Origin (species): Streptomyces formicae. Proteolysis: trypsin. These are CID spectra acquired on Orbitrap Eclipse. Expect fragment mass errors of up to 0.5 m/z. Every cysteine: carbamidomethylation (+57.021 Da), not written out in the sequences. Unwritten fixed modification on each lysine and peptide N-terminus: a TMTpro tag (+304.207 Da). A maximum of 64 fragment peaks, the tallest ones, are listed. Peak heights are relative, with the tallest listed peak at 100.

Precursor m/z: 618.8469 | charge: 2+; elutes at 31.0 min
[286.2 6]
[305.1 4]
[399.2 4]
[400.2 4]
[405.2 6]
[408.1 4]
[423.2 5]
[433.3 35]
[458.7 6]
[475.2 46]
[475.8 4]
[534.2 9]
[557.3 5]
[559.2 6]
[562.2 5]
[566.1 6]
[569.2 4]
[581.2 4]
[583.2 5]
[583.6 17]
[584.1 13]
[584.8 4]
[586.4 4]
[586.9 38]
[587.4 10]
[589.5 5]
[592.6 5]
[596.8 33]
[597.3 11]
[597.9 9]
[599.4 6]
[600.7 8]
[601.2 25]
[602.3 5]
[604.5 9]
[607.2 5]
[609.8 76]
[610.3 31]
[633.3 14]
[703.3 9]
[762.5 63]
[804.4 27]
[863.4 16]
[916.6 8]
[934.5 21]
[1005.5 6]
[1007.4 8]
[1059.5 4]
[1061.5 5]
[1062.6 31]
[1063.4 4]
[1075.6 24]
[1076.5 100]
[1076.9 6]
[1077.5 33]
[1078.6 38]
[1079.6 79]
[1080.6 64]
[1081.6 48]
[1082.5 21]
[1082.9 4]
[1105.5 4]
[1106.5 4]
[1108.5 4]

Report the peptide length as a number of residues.
8 residues in total.

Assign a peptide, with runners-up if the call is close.
#1 QTVETAQR - 0.99

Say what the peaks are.
475.2 -> y(4); 703.3 -> y(6); 804.4 -> y(7); 433.3 -> b(1); 534.2 -> b(2); 633.3 -> b(3); 762.5 -> b(4); 863.4 -> b(5); 934.5 -> b(6); 1062.6 -> b(7); 286.2 -> y(2)-17; 586.4 -> y(5)-18; 916.6 -> b(6)-18; 405.2 -> a(1); 609.8 -> p-18^2; 1063.4 -> b(7)+i

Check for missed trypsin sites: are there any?
Count: 0.

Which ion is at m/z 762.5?
That peak, m/z 762.5, is b(4): the first 4 residues (QTVE), charge 1+.

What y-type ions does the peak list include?
y4, y6 and y7.